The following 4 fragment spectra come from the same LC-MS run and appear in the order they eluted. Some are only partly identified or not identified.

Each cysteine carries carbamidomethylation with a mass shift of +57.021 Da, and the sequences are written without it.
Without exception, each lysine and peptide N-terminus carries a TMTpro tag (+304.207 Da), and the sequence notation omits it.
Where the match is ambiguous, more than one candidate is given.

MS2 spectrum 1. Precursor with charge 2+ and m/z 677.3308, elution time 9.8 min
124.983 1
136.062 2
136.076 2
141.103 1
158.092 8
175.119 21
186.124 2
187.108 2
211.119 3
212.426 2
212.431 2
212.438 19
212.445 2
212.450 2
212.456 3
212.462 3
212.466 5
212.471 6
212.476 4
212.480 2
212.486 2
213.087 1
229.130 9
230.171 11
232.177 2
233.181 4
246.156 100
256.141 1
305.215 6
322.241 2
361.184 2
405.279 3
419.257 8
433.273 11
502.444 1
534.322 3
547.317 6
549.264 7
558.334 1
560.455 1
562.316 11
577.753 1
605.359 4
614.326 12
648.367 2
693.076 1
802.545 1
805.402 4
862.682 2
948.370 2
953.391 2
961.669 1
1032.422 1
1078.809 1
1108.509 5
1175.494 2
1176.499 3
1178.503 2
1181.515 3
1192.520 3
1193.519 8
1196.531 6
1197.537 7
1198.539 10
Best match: NQEESTDAR
ID confidence: moderate
Peak identities: 175.119 y1, 246.156 y2, 361.184 y3, 549.264 y5, 419.257 b1, 547.317 b2, 805.402 b4, 1108.509 b7, 158.092 y1-NH3, 229.130 y2-NH3, 648.367 a3, 305.215 whole tag

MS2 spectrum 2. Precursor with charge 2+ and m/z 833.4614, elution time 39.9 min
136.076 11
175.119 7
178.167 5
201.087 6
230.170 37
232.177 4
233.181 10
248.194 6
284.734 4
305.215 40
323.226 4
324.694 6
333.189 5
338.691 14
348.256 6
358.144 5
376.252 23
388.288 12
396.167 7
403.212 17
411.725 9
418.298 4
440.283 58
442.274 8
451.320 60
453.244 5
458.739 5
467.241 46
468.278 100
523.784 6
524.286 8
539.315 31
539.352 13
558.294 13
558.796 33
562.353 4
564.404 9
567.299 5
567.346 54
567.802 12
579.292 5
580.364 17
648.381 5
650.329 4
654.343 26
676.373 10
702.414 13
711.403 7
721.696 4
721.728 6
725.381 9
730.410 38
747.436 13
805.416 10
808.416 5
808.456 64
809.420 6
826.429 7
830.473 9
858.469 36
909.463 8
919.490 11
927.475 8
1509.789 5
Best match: YVYQPMEK
ID confidence: strong
Modifications: only the fixed ones
Molecular formula: C65[13C]14H122N12[15N]4O20S
Mass error: -0.6 ppm
Matched intensity: 52%
Taxon: Rattus norvegicus
Peak identities: 451.320 y1, 580.364 y2, 711.403 y3, 808.456 y4, 468.278 b1, 567.346 b2, 730.410 b3, 858.469 b4, 562.353 y2-H2O, 919.490 y5-NH3, 440.283 a1, 539.352 a2, 702.414 a3, 830.473 a4, 358.144 int PME, 136.076 immonium Y, 305.215 whole tag
Apparently also in the isolation window: AYDATTHFETTCDDIK (3+), giving 539.315 b2, 564.404 y2, 654.343 b3, 725.381 b4, 826.429 b5, 927.475 b6

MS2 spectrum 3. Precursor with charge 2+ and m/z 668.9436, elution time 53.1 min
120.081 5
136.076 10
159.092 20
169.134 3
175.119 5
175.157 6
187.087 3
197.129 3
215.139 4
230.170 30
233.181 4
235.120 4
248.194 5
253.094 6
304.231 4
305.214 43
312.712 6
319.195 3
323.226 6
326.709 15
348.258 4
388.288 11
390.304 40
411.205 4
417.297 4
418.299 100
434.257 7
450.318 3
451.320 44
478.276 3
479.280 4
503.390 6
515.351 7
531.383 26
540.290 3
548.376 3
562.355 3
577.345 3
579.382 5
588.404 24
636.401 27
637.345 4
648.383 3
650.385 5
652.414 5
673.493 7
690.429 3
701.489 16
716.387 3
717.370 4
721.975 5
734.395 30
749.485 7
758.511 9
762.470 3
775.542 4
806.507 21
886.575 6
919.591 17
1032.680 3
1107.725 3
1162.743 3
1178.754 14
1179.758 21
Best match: LLGLGQK
ID confidence: strong
Modifications: only the fixed ones
Molecular formula: C49[13C]14H111N11[15N]4O15
Mass error: -0.6 ppm
Matched intensity: 56%
Taxon: Rattus norvegicus
Peak identities: 451.320 y1, 579.382 y2, 636.401 y3, 749.485 y4, 806.507 y5, 919.591 y6, 418.299 b1, 531.383 b2, 588.404 b3, 701.489 b4, 758.511 b5, 886.575 b6, 562.355 y2-NH3, 390.304 a1, 503.390 a2, 673.493 a4, 305.214 whole tag

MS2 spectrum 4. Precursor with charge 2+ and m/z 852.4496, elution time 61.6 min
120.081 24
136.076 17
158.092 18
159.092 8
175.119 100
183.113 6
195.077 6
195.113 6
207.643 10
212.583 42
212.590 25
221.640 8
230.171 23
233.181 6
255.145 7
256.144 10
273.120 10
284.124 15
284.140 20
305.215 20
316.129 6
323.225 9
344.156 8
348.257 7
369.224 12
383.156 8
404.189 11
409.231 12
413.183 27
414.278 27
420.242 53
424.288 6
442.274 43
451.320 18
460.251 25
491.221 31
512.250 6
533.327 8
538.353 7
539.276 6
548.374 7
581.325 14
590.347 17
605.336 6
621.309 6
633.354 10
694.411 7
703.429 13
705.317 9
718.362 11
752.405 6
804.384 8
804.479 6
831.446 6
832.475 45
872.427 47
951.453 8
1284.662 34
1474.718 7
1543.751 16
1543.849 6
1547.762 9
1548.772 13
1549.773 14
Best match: DLGLEPWEVADR
ID confidence: strong
Modifications: only the fixed ones
Molecular formula: C70[13C]7H119N17[15N]2O24
Mass error: -0.3 ppm
Matched intensity: 43%
Taxon: Rattus norvegicus
Peak identities: 175.119 y1, 460.251 y4, 872.427 y7, 1284.662 y11, 420.242 b1, 533.327 b2, 590.347 b3, 703.429 b4, 832.475 b5, 158.092 y1-NH3, 273.120 y2-NH3, 344.156 y3-NH3, 804.479 a5, 413.183 int EPW, 512.250 int PWEV, 159.092 immonium W, 305.215 whole tag

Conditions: Sampled organism(s): Rattus norvegicus. Protein cleavage by trypsin. The instrument in this experiment was Orbitrap Fusion; ions were fragmented by HCD.